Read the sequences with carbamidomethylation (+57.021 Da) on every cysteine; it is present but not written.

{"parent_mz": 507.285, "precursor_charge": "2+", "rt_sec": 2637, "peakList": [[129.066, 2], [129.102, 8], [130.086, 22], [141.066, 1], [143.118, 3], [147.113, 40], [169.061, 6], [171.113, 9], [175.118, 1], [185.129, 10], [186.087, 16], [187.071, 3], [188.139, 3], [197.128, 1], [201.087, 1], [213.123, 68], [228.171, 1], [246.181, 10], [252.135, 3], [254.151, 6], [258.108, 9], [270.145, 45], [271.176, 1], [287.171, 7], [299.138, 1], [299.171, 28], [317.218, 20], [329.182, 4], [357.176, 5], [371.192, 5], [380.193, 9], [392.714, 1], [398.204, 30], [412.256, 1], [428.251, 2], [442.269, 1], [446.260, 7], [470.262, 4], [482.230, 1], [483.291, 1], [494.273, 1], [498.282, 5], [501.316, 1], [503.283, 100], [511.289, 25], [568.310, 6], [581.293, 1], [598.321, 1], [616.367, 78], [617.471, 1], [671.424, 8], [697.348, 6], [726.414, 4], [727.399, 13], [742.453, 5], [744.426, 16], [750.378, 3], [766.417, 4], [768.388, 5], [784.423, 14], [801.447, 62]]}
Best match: [Acetyl]-GLGQLGEAVK
Conf.: 99%
Other contenders: none close
Elemental formula: C44H76N12O15
Intensity explained: 92%
Bond coverage: 8 of 9
Protein: Soluble scavenger receptor cysteine-rich domain-containing protein SSC5D (SSC5D, A1L4H1)
Protein positions: 1534-1543
Taxon: Homo sapiens
Precursor neutral mass: 1012.555 Da
Order taken from the database: G1-L2
Labelled peaks:
y(1)-H2O 129.102
y(1)-NH3 130.086
LG-CO internal 143.118
y(1) 147.113
GE-H2O internal 169.061
LG internal 171.113
a(2) 185.129
GQ internal 186.087
GE internal 187.071
EA internal 201.087
b(2) 213.123
y(2)-H2O 228.171
y(2) 246.181
b(3)-H2O 252.135
GEA internal 258.108
b(3) 270.145
LGQ internal 299.171
y(3) 317.218
GEAV internal 357.176
LGEA internal 371.192
b(4)-H2O 380.193
y(8)-NH3++ 392.714
b(4) 398.204
LGQL internal 412.256
y(4)-H2O 428.251
y(4) 446.260
a(5) 483.291
parent-H2O++ 498.282
y(5) 503.283
b(5) 511.289
b(6) 568.310
y(6) 616.367
b(7) 697.348
y(7)-H2O 726.414
y(7)-NH3 727.399
y(7) 744.426
b(8)-H2O 750.378
b(8) 768.388
y(8)-NH3 784.423
y(8) 801.447

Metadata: The sample originates from Homo sapiens. Proteins were digested with trypsin. These are HCD spectra.